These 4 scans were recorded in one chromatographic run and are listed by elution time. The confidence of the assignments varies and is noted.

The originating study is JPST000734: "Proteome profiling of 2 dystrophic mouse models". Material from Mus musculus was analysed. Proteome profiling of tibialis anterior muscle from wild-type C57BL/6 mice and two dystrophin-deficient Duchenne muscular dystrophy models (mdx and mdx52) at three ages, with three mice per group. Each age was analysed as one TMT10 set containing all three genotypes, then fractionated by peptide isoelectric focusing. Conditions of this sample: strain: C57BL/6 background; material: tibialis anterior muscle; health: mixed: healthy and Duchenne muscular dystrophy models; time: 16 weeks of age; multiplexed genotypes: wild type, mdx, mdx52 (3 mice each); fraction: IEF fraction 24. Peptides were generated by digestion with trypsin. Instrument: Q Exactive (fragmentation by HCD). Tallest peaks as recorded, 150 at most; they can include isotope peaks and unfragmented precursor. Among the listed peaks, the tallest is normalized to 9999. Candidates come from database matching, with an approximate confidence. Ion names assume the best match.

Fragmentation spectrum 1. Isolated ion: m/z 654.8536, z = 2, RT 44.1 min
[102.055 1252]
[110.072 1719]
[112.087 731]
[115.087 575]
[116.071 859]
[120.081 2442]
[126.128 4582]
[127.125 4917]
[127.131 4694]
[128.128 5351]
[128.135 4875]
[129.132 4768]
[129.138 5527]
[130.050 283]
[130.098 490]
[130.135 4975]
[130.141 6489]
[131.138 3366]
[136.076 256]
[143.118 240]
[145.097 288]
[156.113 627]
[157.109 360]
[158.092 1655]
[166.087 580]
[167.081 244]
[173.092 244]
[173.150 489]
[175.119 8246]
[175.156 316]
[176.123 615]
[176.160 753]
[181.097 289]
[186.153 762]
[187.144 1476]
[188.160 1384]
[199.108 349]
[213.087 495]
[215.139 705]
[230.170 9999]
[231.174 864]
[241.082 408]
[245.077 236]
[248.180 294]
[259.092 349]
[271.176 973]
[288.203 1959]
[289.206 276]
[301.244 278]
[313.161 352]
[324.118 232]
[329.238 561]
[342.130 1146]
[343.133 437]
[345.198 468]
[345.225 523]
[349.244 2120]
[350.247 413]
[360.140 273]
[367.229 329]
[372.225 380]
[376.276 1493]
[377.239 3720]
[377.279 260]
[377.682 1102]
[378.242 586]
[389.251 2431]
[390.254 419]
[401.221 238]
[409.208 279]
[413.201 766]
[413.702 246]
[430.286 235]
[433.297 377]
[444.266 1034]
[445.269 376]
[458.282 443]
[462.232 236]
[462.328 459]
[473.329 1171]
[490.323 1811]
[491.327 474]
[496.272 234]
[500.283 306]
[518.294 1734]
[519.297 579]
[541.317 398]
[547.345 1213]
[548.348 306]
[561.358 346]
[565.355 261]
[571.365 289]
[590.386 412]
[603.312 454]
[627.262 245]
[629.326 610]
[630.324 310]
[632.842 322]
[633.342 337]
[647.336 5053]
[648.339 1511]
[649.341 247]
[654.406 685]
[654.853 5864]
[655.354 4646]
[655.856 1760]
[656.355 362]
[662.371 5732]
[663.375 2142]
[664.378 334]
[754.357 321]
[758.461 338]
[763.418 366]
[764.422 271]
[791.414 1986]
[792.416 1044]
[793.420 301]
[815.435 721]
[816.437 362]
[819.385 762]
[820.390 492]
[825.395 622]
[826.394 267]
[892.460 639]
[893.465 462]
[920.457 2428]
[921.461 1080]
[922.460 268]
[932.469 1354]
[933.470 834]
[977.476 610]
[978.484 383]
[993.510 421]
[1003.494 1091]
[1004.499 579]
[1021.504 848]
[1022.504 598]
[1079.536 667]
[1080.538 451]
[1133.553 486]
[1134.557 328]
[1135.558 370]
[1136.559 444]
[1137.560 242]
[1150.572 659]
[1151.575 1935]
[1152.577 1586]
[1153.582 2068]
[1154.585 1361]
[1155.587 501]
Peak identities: no ion series assigned
Proposed peptide: no confident match

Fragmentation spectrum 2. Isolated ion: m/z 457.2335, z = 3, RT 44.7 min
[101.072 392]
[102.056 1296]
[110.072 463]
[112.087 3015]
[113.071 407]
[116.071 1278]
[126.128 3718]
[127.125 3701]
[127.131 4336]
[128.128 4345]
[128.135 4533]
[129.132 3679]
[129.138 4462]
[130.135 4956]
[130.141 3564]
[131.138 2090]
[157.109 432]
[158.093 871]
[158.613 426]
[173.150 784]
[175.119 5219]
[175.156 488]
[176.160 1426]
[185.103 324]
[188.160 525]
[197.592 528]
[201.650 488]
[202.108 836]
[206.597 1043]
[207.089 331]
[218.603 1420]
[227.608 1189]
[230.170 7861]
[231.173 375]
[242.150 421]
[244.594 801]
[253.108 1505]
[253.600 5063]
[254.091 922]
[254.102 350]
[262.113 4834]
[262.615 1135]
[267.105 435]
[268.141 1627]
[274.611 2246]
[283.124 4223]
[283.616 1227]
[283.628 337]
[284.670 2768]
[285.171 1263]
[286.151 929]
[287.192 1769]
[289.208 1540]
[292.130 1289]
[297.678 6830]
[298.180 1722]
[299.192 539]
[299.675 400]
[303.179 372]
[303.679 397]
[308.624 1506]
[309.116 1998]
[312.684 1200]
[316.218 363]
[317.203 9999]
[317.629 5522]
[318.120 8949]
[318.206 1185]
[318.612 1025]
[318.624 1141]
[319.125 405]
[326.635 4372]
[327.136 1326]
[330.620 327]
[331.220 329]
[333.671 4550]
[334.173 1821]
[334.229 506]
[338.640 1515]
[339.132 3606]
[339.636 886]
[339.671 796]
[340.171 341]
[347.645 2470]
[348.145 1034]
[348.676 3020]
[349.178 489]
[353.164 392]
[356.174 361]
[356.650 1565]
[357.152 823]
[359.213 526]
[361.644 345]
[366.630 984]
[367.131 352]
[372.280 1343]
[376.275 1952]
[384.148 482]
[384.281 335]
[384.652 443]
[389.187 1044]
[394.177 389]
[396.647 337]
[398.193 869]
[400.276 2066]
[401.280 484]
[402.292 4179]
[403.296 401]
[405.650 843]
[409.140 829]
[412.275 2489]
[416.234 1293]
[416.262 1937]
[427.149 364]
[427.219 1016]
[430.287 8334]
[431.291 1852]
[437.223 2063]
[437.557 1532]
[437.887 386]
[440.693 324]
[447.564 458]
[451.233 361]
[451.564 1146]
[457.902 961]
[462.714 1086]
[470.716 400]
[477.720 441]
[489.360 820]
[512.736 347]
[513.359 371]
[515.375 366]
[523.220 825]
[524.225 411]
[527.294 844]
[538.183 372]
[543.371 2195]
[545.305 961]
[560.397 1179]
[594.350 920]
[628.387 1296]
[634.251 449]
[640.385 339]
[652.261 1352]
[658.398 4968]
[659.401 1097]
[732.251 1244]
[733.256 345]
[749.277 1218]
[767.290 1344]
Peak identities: y1 +R at 175.119, y2 +Q at 303.179, y3 +L at 416.262, y4^2+ +E[Cation:K] at 292.130, y7^2+ +LDE at 470.716, b1 +[TMT6plex]-S at 317.203, b2 +I at 430.287, b3 +L at 543.371, b4 +D at 658.398, y1-18 at 157.109, y1-17 at 158.093, y2-17 at 286.151, b2-18 at 412.275, b4-18 at 640.385, a1 at 289.208, a2 at 402.292, a3 at 515.375, precursor-18^3+ at 451.233, precursor-17^3+ at 451.564, Q immonium at 101.072, E immonium at 102.056, R-17 immonium at 112.087, tag ion at 230.170, reporter ion at 126.128, reporter ion at 127.125, reporter ion at 127.131, reporter ion at 128.128, reporter ion at 128.135, reporter ion at 129.132, reporter ion at 129.138, reporter ion at 130.135, reporter ion at 130.141, reporter ion at 131.138, tag ion iso1 at 231.173, b1 iso1 at 318.206, a2 iso1 at 403.296, b2 iso1 at 431.291, b4 iso1 at 659.401
Proposed peptide: [TMT6plex]-SILDEELQR, carrying a potassium ion in place of a proton (+37.956 Da) at an undetermined site
ID confidence: strong
Also possible: n/a

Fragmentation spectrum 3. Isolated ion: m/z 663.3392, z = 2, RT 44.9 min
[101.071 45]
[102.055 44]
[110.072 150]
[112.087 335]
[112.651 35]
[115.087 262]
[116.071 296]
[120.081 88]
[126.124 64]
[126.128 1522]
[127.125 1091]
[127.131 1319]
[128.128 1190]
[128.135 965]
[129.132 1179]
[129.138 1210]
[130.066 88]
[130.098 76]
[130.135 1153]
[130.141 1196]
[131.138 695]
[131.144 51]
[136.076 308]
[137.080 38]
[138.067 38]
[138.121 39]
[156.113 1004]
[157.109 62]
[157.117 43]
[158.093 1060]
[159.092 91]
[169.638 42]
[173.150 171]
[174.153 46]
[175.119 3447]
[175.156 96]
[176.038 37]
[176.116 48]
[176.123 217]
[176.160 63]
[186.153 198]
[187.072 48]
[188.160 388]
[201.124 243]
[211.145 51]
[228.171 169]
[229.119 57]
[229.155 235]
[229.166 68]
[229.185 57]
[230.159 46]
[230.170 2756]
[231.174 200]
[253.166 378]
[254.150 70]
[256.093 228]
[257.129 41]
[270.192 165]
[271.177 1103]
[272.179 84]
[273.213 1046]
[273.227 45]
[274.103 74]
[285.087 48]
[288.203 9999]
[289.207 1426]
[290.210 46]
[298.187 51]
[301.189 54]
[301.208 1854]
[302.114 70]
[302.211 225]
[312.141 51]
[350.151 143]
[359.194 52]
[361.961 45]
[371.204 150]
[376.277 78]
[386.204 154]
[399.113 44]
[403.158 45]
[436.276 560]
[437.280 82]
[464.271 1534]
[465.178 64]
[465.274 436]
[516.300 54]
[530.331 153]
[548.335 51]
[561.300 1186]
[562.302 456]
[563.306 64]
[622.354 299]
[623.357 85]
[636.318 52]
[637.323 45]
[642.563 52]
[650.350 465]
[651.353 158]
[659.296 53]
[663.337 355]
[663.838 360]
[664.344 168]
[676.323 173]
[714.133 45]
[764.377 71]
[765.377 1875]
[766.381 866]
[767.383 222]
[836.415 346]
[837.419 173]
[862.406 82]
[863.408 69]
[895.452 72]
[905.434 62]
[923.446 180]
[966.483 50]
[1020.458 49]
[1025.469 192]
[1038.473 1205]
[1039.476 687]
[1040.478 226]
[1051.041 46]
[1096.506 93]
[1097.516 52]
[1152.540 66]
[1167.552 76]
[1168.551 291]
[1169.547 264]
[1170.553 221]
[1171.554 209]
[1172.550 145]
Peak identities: y1 +R at 175.119, y2 +L at 288.203, y5 +ASD at 561.300, y6 +N[Deamidated] at 676.323, y7 +W at 862.406, y8 +Y at 1025.469, b1 +[TMT6plex]-A at 301.208, b2 +Y at 464.271, b3 +W at 650.350, b4 +N[Deamidated] at 765.377, b5 +A at 836.415, b6 +S at 923.446, b7 +D at 1038.473, y1-18 at 157.109, y1-17 at 158.093, y2-18 at 270.192, y2-17 at 271.177, y3-17 at 386.204, y6-17 at 659.296, b6-18 at 905.434, b7-18 at 1020.458, a1 at 273.213, a2 at 436.276, a3 at 622.354, a6 at 895.452, precursor^2+ at 663.337, int(N[Deamidated]A) at 187.072, int(DL-28) at 201.124, int(DL) at 229.119, int(N[Deamidated]AS-18) at 256.093, int(N[Deamidated]AS) at 274.103, int(WN[Deamidated]) at 302.114, int(YW) at 350.151, int(YWN[Deamidated]) at 465.178, R-17 immonium at 112.087, Y immonium at 136.076, W immonium at 159.092, tag ion at 230.170, reporter ion at 126.124, reporter ion at 126.128, reporter ion at 127.125, reporter ion at 127.131, reporter ion at 128.128, reporter ion at 128.135, reporter ion at 129.132, reporter ion at 129.138, reporter ion at 130.135, reporter ion at 130.141, reporter ion at 131.138, reporter ion at 131.144, Y immonium iso1 at 137.080, tag ion iso1 at 231.174, y2-17 iso1 at 272.179, y2 iso1 at 289.207, y2 iso2 at 290.210, b1 iso1 at 302.211, a2 iso1 at 437.280, b2 iso1 at 465.274, y5 iso1 at 562.302, y5 iso2 at 563.306, a3 iso1 at 623.357, b3 iso1 at 651.353, precursor^2+ iso1 at 663.838, precursor^2+ iso2 at 664.344, b4 iso1 at 766.381, b4 iso2 at 767.383, b5 iso1 at 837.419, y7 iso1 at 863.408, b7 iso1 at 1039.476, b7 iso2 at 1040.478
Proposed peptide: [TMT6plex]-AYWN[Deamidated]ASDLR
ID confidence: very strong
Also possible: n/a
Mods: a TMT 6/10/11-plex tag on the N-terminus and deamidation on N4
Precursor error: +1.8 ppm

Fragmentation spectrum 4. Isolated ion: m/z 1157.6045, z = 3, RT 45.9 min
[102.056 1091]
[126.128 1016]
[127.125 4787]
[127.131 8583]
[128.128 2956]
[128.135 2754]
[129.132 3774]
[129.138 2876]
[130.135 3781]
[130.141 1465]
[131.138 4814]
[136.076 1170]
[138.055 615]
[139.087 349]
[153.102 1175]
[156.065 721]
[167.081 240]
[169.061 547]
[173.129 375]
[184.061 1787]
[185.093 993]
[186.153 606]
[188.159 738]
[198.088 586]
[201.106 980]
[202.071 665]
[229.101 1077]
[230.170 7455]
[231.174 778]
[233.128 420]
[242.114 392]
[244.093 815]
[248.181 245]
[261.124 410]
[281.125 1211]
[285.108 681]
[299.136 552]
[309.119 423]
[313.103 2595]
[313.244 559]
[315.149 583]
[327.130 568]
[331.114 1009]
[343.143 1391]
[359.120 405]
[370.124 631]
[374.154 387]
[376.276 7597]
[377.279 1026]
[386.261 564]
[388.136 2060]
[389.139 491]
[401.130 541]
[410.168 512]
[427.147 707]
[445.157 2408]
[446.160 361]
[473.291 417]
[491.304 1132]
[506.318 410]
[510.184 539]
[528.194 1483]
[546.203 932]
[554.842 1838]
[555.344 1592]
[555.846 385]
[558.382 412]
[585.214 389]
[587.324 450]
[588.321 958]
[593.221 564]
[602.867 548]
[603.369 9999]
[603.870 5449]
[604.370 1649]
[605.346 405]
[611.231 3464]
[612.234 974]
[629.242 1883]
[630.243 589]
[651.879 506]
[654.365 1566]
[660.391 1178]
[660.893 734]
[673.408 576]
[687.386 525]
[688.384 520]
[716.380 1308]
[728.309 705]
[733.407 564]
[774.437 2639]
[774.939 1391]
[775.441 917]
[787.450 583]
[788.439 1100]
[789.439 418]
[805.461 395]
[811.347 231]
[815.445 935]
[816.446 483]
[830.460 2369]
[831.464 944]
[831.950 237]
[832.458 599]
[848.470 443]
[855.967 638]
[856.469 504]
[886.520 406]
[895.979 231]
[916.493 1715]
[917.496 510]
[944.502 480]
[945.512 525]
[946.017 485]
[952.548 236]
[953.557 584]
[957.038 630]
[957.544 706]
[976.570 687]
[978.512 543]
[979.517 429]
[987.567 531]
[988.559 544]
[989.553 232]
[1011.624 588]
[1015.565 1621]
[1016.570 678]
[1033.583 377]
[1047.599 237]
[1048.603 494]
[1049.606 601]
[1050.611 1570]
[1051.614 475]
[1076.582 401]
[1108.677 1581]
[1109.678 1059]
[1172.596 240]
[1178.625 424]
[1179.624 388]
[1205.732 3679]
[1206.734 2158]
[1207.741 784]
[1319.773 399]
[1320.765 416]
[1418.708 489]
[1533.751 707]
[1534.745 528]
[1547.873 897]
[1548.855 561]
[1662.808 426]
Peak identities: y1 +K[TMT6plex] at 376.276, y2 +D at 491.304, y3 +Y at 654.365, y4 +K[TMT6plex] at 1011.624, y4^2+ at 506.318, y5 +P at 1108.677, y5^2+ at 554.842, y6 +P at 1205.732, y6^2+ at 603.369, y7 +N at 1319.773, y7^2+ at 660.391, y9 +PM at 1547.873, y9^2+ at 774.437, y10^2+ +Y at 855.967, b12 at 1533.751, y2-18 at 473.291, y7-17^2+ at 651.879, int(EGG) at 244.093, int(PMN) at 343.143, int(DDQ) at 359.120, int(PK[TMT6plex]YD) at 733.407, int(PPK[TMT6plex]YD) at 830.460, E immonium at 102.056, Y immonium at 136.076, tag ion at 230.170, reporter ion at 126.128, reporter ion at 127.125, reporter ion at 127.131, reporter ion at 128.128, reporter ion at 128.135, reporter ion at 129.132, reporter ion at 129.138, reporter ion at 130.135, reporter ion at 130.141, reporter ion at 131.138, tag ion iso1 at 231.174, y1 iso1 at 377.279, y5^2+ iso1 at 555.344, y5^2+ iso2 at 555.846, y6^2+ iso1 at 603.870, y6^2+ iso2 at 604.370, y7^2+ iso1 at 660.893, y9^2+ iso1 at 774.939, y9^2+ iso2 at 775.441, int(PPK[TMT6plex]YD) iso1 at 831.464, y10^2+ iso1 at 856.469, y5 iso1 at 1109.678, y6 iso1 at 1206.734, y6 iso2 at 1207.741, b12 iso1 at 1534.745
Proposed peptide: [TMT6plex]-TEGGTTVTVK[Succinyl]DDQVYPMNPPK[TMT6plex]YDK[TMT6plex]
ID confidence: weak
Also possible: n/a